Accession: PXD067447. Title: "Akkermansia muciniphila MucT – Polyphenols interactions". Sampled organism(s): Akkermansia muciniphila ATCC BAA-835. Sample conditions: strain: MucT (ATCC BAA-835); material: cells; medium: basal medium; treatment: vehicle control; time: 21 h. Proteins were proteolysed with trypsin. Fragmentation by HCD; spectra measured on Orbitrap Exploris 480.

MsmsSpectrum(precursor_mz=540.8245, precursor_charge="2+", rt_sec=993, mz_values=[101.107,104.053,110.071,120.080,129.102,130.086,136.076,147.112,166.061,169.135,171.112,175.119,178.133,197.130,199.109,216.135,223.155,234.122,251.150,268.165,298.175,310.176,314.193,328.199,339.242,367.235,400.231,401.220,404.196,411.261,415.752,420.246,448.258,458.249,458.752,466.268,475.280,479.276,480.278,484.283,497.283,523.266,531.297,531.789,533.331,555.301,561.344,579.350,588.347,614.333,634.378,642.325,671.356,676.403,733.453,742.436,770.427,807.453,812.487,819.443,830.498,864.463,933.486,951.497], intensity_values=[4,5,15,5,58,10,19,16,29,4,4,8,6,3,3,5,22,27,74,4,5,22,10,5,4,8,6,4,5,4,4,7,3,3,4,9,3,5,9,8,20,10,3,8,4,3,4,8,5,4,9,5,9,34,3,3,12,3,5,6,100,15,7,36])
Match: LHPVTLSVSK (confidence 0.99)
Modified residues: none | Monoisotopic mass: 1079.6339 Da | Bond coverage: 7 of 9 | Protein match: Glucose-1-phosphate thymidylyltransferase (Amuc_0208, B2UMA3) | Residues: 14-23 | Species: Akkermansia muciniphila | Measured neutral mass: 1079.634 Da | Order not shown by the fragments: S7-S9
Assigned peaks:
147.112,y1
420.246,y4
533.331,y5
634.378,y6
733.453,y7
830.498,y8
415.752,y8^2
484.283,y9^2
251.150,b2
129.102,y1-18
130.086,y1-17
216.135,y2-18
812.487,y8-18
475.280,y9-18^2
223.155,a2
298.175,int(PVT)
411.261,int(PVTL)
101.107,Imm-K
110.071,Imm-H
Likely co-fragmented peptide: KSGMPLGVYK, charge 2, m/z 540.30; its peaks: y2 310.176, b4 404.196, y4 466.268, y5 579.350, b6 614.333, b7 671.356, y6 676.403, b8 770.427, y8 864.463, b9 933.486, y9 951.497